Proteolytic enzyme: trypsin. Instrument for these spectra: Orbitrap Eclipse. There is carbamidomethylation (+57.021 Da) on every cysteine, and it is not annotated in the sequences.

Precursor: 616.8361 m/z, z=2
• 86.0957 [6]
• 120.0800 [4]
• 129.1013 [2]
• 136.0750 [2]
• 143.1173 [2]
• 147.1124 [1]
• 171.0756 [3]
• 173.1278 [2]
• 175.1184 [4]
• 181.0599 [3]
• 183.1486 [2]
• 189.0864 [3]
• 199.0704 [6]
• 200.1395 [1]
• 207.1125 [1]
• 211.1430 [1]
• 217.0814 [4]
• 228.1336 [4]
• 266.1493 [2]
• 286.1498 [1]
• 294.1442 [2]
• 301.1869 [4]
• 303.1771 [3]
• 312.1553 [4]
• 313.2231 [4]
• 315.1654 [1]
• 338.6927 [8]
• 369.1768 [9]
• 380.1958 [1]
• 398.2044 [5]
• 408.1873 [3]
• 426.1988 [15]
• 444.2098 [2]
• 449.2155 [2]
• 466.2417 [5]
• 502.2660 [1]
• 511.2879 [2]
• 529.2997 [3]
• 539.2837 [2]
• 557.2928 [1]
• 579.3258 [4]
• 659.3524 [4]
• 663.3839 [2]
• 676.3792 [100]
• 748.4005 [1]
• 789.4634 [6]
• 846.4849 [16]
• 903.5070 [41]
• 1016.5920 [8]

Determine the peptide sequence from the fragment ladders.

Neutral precursor mass: 1231.658 Da, from m/z 616.8361 at charge 2+.

The y series goes from the C-terminus, and its starting value is water plus a proton (19.018):
y1 175.1184: +156.1006 = R
y2 303.1771: +128.0587 = Q
y3 466.2417: +163.0646 = Y
y4 579.3258: +113.0841 = L/I
y5 676.3792: +97.0534 = P
y6 789.4634: +113.0842 = L/I
y7 846.4849: +57.0215 = G
y8 903.5070: +57.0221 = G
y9 1016.5920: +113.0850 = L/I
Intact peptide (MH+) less the final y ion: 216.07 = a mass that would fit D + T, or E + S

Reading from the N-terminal end, the b series starts at a proton (1.007):
b2 217.0814: +216.0741 = a mass that would fit D + T, or E + S
b ion 444.2098: +227.1284 = a mass that would fit A + R, or L/I + N, or Q + V
b ion 557.2928: +113.0830 = L/I

Result: <gap 216.0741>LGGLPLYQR, incomplete where a mass is shown. I and L are not distinguished.

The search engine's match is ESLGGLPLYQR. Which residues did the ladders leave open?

ES weighs 216.075, for the gap of 216.0741.
Whole peptide: calculated 1231.656 Da, measured 1231.658.

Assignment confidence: very strong, 99%
Matched peaks: 175.1184 y1, 303.1771 y2, 466.2417 y3, 579.3258 y4, 676.3792 y5, 338.6927 y5 2+, 789.4634 y6, 846.4849 y7, 903.5070 y8, 1016.5920 y9, 217.0814 b2, 444.2098 b5, 557.2928 b6, 286.1498 y2-NH3, 449.2155 y3-NH3, 659.3524 y5-NH3, 199.0704 b2-H2O, 312.1553 b3-H2O, 369.1768 b4-H2O, 426.1988 b5-H2O, 539.2837 b6-H2O, 189.0864 a2, 529.2997 a6, 183.1486 LP-CO internal, 211.1430 LP internal, 228.1336 LGG internal, 315.1654 SLGG internal, 502.2660 PLYQ internal, 86.0957 imm L/I, 136.0750 imm Y